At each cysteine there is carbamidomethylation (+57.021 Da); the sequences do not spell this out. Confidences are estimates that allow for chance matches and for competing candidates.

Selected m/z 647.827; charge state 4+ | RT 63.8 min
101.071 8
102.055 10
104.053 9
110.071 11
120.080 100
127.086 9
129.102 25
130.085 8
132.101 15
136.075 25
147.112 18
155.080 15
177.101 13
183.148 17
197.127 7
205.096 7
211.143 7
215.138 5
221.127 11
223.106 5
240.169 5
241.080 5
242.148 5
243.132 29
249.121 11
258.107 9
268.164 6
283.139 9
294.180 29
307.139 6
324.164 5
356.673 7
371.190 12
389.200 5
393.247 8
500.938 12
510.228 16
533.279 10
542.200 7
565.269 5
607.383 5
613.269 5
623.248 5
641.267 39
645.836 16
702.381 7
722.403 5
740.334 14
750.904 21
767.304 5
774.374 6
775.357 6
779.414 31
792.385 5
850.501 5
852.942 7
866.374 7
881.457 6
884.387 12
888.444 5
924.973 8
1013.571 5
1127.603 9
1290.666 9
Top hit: VSHGEMVSGFGPIYNYKDTIVFK
Probability: 99%
Chemical formula: C120H178N28O34S | Monoisotopic mass: 2587.2781 Da | Intensity explained: 74% | Cleavages seen: 17 of 22 | Neutral mass: 2587.279 Da | Stretches of unproven order: V1-H3, G4-E5, N15-Y16, T19-I20
Assignments:
101.071 8 n/a
102.055 10 immonium E
104.053 9 immonium M
110.071 11 immonium H
120.080 100 immonium F
127.086 9 int. GP-28
129.102 25 y1-18
130.085 8 y1-17
132.101 15 n/a
136.075 25 immonium Y
147.112 18 y1
155.080 15 int. GP
177.101 13 int. GF-28
183.148 17 int. PI-28
197.127 7 y3^2
205.096 7 int. GF
211.143 7 int. PI
215.138 5 int. TI
221.127 11 n/a
223.106 5 n/a
240.169 5 n/a
241.080 5 n/a
242.148 5 n/a
243.132 29 n/a
249.121 11 n/a
258.107 9 n/a
268.164 6 int. GPI
283.139 9 n/a
294.180 29 y2
307.139 6 n/a
324.164 5 b3
356.673 7 n/a
371.190 12 n/a
389.200 5 n/a
393.247 8 y3
500.938 12 y12^3
510.228 16 b5
533.279 10 n/a
542.200 7 n/a
565.269 5 n/a
607.383 5 y5
613.269 5 a6
623.248 5 n/a
641.267 39 b6
645.836 16 y10^2
702.381 7 y11^2
722.403 5 y6
740.334 14 b7
750.904 21 y12^2
767.304 5 n/a
774.374 6 n/a
775.357 6 n/a
779.414 31 y13^2
792.385 5 n/a
850.501 5 y7
852.942 7 y14^2
866.374 7 b9-18
881.457 6 y15^2
884.387 12 b9
888.444 5 n/a
924.973 8 y16^2
1013.571 5 n/a
1127.603 9 y9
1290.666 9 y10

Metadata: Material from Homo sapiens was analysed. Conditions of this sample: material: ejaculated spermatozoa. Note that fragmentation was by HCD.